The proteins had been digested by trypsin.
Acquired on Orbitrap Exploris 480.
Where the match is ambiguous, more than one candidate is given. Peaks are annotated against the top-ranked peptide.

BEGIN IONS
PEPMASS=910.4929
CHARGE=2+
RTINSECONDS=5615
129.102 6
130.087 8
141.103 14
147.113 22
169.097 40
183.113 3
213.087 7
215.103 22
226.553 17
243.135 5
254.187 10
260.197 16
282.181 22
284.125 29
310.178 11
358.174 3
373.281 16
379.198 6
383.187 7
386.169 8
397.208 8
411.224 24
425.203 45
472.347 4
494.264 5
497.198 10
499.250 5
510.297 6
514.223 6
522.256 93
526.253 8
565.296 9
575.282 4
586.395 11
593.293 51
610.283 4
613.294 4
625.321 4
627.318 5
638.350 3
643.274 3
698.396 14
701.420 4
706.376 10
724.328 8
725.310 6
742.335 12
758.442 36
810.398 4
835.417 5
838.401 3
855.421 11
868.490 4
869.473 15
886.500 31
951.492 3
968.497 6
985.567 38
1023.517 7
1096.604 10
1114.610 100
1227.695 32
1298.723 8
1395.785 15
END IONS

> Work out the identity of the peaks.
129.102 is y1-H2O | 130.087 is y1-NH3 | 141.103 is int PA-CO | 147.113 is y1 | 169.097 is int PA | 183.113 is a2 | 213.087 is int DP | 215.103 is int VD | 243.135 is int IE | 260.197 is y2 | 282.181 is a3 | 284.125 is int DPA | 310.178 is b3 | 373.281 is y3 | 386.169 is int GDNV | 397.208 is a4 | 411.224 is int VVDP | 425.203 is b4 | 472.347 is y4 | 494.264 is a5 | 522.256 is b5 | 565.296 is a6 | 575.282 is b6-H2O | 586.395 is y5 | 593.293 is b6 | 638.350 is int PAIEVQ | 698.396 is y13++ | 701.420 is y6 | 706.376 is b7 | 758.442 is y7 | 835.417 is b8 | 868.490 is y8-H2O | 869.473 is y8-NH3 | 886.500 is y8 | 985.567 is y9 | 1096.604 is y10-H2O | 1114.610 is y10 | 1227.695 is y11 | 1298.723 is y12 | 1395.785 is y13

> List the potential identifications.
1) (pyro)-QVVDPAIEVQGDNVIIK | 99%

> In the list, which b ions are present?
b3, b4, b5, b6, b7 and b8.

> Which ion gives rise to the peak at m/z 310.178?
m/z 310.178 is labelled b3, which refers to the first 3 residues (QVV), charge 1+.

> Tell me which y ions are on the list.
y1, y2, y3, y4, y5, y6, y7, y8, y9, y10, y11, y12 and y13.